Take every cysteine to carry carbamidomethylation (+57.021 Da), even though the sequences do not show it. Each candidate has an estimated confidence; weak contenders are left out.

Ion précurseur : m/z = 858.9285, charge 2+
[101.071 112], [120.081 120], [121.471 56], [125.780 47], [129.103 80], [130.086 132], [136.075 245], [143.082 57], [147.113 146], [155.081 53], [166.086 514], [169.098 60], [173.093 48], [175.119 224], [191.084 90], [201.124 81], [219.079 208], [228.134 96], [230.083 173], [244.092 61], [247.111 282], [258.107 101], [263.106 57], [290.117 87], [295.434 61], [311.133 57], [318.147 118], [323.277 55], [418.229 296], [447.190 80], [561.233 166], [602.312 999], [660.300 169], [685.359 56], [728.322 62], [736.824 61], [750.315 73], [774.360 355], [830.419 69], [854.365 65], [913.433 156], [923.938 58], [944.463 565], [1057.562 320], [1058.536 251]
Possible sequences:
  VM[Oxidation]AENVIGIGDPSPSSK 0.99
Mods: oxidation on M2
Chemical formula: C72H121N19O27S
Share of listed intensity explained: 53%
Bond coverage: 10 of 16
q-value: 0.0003
Protein: Titin isoform X1 (ttn.2, A0AC58GHF7)
Observed mass: 1715.842 Da
What each peak is: 602.312 [y6], 944.463 [y10], 774.360 [y8], 418.229 [y4], 247.111 [b2], 219.079 [int M[Oxidation]A], 660.300 [b6], 561.233 [b5], 147.113 [y1], 130.086 [y1-NH3], 318.147 [b3], 228.134 [int GIG], 191.084 [int M[Oxidation]A-CO], 447.190 [b4], 129.103 [y1-H2O], 244.092 [int EN]

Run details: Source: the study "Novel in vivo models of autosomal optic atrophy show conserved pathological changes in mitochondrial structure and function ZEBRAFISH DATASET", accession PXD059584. Species sampled: Danio rerio. Recorded for this sample: material: larval heads. The sample was digested using trypsin. Measurements were performed with Q Exactive as the instrument. Charge deconvolution was applied to those fragments whose charge was readable.